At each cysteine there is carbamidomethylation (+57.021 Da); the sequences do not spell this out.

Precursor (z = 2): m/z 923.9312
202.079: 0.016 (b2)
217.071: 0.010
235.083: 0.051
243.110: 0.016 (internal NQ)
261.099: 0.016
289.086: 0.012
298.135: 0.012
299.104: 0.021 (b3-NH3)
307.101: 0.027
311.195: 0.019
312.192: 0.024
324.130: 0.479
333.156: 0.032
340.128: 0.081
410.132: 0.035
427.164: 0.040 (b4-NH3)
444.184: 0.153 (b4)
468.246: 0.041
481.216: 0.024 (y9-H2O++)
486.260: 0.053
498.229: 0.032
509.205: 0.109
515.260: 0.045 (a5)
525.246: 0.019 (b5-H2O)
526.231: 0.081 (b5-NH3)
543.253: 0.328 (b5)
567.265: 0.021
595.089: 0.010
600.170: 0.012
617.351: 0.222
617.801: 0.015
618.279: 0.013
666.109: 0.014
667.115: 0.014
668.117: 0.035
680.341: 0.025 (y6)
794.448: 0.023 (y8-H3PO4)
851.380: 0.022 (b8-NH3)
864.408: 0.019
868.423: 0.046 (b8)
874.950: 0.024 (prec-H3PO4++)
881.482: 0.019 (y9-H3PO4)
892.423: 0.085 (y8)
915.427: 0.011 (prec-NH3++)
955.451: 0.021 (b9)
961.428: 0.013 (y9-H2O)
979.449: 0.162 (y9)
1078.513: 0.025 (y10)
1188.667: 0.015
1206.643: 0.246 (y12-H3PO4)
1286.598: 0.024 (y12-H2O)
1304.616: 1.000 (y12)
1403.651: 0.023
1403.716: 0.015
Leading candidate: SNNQVPEVSPDLGS(+79.97)PVK
Confidence: almost certain, 99%
Modifications: phosphorylation on S14
Molecular formula: C75H124N21O31P
Theoretical neutral mass: 1845.8510 Da
Share of listed intensity explained: 63%
Backbone bonds with an ion: 7 of 16
Neutral mass: 1845.848 Da
Residues the ladder does not order: S1-N2, N3-Q4, P6-E7, P10-D11, L12-K17

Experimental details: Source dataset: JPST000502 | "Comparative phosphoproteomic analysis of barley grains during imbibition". The sample: organism: Hordeum vulgare; strain: Golden Promise; material: embryo; extract: phosphopeptide enrichment (HAMMOC, titania). The sample was digested using trypsin. Acquisition was done on TripleTOF 5600.